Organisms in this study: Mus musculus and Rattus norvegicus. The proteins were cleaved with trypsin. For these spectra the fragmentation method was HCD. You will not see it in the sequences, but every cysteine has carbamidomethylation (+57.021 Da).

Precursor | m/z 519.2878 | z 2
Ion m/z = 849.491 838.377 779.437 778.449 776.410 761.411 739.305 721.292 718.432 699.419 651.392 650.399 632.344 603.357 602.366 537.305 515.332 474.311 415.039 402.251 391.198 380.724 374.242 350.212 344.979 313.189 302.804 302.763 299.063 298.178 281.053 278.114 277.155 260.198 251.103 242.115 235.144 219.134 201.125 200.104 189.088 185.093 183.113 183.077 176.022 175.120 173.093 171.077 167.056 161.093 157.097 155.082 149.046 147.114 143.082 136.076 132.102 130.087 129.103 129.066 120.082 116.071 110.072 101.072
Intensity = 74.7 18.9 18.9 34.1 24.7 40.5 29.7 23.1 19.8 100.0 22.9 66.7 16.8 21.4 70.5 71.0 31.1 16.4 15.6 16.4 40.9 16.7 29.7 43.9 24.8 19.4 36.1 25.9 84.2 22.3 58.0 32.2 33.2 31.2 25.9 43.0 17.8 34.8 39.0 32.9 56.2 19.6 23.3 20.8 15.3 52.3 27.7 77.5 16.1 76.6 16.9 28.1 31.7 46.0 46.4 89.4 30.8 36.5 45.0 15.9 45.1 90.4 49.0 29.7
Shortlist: {"STAQLYNLK": "99%"}
Formula: C46H76N12O15
Theoretical neutral mass: 1036.5553 Da
Bond coverage: 6 of 8
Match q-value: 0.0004
Protein match: Pentatricopeptide repeat-containing protein 1, mitochondrial (Ptcd1, A2VD13)
Position in protein: 94-102
Measured neutral mass: 1036.561 Da
Residues the ladder does not order: S1-T2, Q4-L5
Ions assigned: 147.11 y1; 260.20 y2; 374.24 y3; 537.31 y4; 778.45 y6; 849.49 y7; 189.09 b2; 129.10 y1-H2O; 130.09 y1-NH3; 171.08 b2-H2O; 242.12 b3-H2O; 161.09 a2; 313.19 int. AQL; 391.20 int. LYN; 101.07 imm. Q; 136.08 imm. Y
Probably mixed in: GTEHSGSTVPSILNR/3 at m/z 518.94, with 175.12 y1; 402.25 y3; 515.33 y4; 602.37 y5; 699.42 y6